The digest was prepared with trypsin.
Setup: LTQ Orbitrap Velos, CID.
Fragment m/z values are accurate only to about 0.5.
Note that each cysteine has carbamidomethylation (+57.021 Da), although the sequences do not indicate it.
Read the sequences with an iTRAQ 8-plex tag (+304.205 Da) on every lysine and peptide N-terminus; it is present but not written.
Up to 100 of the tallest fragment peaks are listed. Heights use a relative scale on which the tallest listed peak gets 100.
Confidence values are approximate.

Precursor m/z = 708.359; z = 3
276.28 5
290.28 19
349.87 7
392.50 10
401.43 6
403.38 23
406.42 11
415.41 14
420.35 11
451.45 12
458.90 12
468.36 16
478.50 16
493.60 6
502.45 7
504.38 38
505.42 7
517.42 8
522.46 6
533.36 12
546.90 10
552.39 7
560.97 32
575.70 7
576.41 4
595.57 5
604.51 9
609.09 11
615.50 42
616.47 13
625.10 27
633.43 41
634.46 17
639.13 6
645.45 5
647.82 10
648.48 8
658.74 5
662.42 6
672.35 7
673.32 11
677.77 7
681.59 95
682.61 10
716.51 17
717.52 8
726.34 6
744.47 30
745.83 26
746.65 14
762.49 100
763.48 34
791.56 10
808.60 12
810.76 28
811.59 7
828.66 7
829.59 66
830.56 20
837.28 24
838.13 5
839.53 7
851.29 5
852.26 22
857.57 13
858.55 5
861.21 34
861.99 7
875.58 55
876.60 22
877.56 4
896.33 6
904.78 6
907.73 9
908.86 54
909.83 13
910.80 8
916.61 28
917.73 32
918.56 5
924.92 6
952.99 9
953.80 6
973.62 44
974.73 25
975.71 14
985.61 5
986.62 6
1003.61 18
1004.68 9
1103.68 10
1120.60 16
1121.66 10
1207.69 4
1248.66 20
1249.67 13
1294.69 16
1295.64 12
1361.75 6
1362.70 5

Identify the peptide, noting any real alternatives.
{"YM[Oxidation]TISGFQIEETIDR": "99%"}

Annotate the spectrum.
{"290.28": "y2", "403.38": "y3", "504.38": "y4", "633.43": "y5", "762.49": "y6", "875.58": "y7", "1003.61": "y8", "502.45": "y8^2", "1207.69": "y10", "604.51": "y10^2", "1294.69": "y11", "647.82": "y11^2", "828.66": "y14^2", "468.36": "b1", "615.50": "b2", "716.51": "b3", "829.59": "b4", "916.61": "b5", "973.62": "b6", "1120.60": "b7", "560.97": "b7^2", "1248.66": "b8", "625.10": "b8^2", "1361.75": "b9", "681.59": "b9^2", "810.76": "b11^2", "861.21": "b12^2", "917.73": "b13^2", "744.47": "y6-H2O", "857.57": "y7-H2O", "985.61": "y8-H2O", "986.62": "y8-NH3", "852.26": "b12-H2O^2", "908.86": "b13-H2O^2", "505.42": "y4 iso1", "616.47": "b2 iso1", "634.46": "y5 iso1", "717.52": "b3 iso1", "763.48": "y6 iso1", "830.56": "b4 iso1", "876.60": "y7 iso1", "974.73": "b6 iso1", "1004.68": "y8 iso1", "1121.66": "b7 iso1", "1249.67": "b8 iso1", "1295.64": "y11 iso1", "1362.70": "b9 iso1"}

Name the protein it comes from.
Annexin A5 (Anxa5, P14668, Rattus norvegicus), residues 211 to 225.